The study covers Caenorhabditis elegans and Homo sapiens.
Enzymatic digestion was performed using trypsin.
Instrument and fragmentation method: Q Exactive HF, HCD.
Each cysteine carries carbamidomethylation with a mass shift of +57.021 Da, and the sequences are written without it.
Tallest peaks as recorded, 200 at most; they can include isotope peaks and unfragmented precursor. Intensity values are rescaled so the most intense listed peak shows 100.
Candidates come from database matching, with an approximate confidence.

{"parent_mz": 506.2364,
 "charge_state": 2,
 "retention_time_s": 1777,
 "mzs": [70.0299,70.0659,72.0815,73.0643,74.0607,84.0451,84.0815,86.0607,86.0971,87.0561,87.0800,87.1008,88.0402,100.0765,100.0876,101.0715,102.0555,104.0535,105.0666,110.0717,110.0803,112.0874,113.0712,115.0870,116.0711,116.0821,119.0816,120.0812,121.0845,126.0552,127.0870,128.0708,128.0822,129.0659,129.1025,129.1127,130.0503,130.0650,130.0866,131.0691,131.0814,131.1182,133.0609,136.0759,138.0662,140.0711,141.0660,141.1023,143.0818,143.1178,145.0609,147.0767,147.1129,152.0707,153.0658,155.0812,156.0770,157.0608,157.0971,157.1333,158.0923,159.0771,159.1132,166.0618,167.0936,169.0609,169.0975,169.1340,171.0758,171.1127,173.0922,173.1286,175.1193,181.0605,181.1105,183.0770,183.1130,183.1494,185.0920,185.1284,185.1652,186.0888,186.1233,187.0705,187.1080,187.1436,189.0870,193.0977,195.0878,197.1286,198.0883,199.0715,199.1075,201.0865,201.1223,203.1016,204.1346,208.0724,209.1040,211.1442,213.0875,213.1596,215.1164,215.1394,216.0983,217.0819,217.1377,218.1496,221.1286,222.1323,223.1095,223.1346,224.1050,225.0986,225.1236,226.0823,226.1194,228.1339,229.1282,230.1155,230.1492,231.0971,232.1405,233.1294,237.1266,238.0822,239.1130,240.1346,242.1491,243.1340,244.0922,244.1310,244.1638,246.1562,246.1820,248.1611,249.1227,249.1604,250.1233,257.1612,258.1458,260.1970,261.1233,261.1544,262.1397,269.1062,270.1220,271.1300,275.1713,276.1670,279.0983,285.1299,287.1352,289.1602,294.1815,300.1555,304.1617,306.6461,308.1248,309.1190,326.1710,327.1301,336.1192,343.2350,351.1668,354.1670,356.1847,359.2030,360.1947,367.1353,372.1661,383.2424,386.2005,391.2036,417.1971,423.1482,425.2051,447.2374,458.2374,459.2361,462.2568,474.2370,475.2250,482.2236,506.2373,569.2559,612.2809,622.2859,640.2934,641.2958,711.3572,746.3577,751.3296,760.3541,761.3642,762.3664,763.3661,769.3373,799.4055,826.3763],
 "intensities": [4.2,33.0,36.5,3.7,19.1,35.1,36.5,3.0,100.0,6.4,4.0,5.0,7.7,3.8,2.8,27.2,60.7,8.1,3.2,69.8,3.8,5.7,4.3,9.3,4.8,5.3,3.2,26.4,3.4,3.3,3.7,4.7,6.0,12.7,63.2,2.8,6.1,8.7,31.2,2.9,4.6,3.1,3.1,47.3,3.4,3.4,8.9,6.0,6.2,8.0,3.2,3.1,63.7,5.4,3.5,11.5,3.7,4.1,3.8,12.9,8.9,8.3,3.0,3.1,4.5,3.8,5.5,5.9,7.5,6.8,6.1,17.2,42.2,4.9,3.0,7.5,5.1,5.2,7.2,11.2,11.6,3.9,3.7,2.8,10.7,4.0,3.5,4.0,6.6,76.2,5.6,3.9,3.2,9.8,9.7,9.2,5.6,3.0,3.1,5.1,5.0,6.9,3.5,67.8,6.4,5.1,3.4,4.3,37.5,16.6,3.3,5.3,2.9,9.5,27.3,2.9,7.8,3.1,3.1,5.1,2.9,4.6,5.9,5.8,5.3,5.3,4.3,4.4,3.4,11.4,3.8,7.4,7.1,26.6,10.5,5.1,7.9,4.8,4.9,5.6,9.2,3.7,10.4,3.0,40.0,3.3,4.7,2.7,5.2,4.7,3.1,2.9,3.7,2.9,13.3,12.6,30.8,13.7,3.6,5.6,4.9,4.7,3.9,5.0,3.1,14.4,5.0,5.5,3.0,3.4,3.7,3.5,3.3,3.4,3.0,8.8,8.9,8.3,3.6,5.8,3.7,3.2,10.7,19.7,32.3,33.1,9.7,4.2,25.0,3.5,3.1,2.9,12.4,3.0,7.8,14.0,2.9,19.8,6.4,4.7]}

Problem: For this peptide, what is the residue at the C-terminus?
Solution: Lysine (K)

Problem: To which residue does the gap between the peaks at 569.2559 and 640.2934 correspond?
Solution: The separation is 71.0375, consistent with alanine (A) at residue mass 71.0371.

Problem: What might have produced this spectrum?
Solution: ELEASGYDK
Probability correct: 99%

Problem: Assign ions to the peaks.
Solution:
E-H2O immonium	84.0451
K-NH3 immonium	84.0815
L/I immonium	86.0971
L/I immonium 13C	87.1008
D immonium	88.0402
a1	102.0555
y1-H2O	129.1025
y1-NH3	130.0866
Y immonium	136.0759
y1	147.1129
internal ASG-H2O	198.0883
a2	215.1394
internal ASG	216.0983
b2-H2O	225.1236
b2	243.1340
y2-H2O	244.1310
y2	262.1397
y5 2+	285.1299
internal SGY	308.1248
internal GYD	336.1192
b3-H2O	354.1670
internal SGYD	423.1482
y3	425.2051
y4	482.2236
precursor 2+	506.2373
y5	569.2559
y6-H2O	622.2859
y6	640.2934
y6 13C	641.2958
y7-H2O	751.3296
y7	769.3373

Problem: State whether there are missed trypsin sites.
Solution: Zero.

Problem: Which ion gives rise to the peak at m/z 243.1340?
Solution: m/z 243.1340 = b2; the first 2 residues (EL), charge 1+.

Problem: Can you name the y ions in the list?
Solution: y1, y2, y3, y4, y5, y6 and y7.

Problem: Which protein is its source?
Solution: Pyruvate kinase (pyk-1, Q7JL40, Caenorhabditis elegans), residues 9 to 17.